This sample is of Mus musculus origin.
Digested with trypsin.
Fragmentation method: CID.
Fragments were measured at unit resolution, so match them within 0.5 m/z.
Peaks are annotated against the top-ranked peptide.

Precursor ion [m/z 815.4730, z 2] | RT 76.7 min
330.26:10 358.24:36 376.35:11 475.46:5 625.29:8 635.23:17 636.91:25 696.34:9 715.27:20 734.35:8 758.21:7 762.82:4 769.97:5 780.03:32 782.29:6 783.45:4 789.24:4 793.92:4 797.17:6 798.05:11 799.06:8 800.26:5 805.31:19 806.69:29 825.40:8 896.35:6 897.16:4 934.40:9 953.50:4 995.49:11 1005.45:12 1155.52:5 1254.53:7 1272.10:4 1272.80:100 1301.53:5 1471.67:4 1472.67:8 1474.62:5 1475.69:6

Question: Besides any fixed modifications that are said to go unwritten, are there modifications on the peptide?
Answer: Yes. Modification(s): a TMT 6/10/11-plex tag on the N-terminus, carbamidomethylation on C9 and a TMT 6/10/11-plex tag on K11.

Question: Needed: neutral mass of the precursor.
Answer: 1628.931 Da, i.e. (m/z − 1.00728) × 2.

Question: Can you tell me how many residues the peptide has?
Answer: It has 11 residues.

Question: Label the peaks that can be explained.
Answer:
376.35,y1
635.23,y3
734.35,y4
805.31,y5
934.40,y6
1005.45,y7
1272.80,y10
636.91,y10^2+
358.24,b1
625.29,b4
696.34,b5
825.40,b6
896.35,b7
995.49,b8
1155.52,b9
1254.53,b10
330.26,a1
806.69,precursor-18^2+
897.16,b7 M+1

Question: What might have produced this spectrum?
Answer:
1. (+229.16)-QPGLAEAVC(+57.02)VK(+229.16)	0.99

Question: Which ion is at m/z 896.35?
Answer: That peak, m/z 896.35, is b7: the first 7 residues (QPGLAEA), charge 1+.

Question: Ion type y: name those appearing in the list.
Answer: y1, y3, y4, y5, y6, y7 and y10.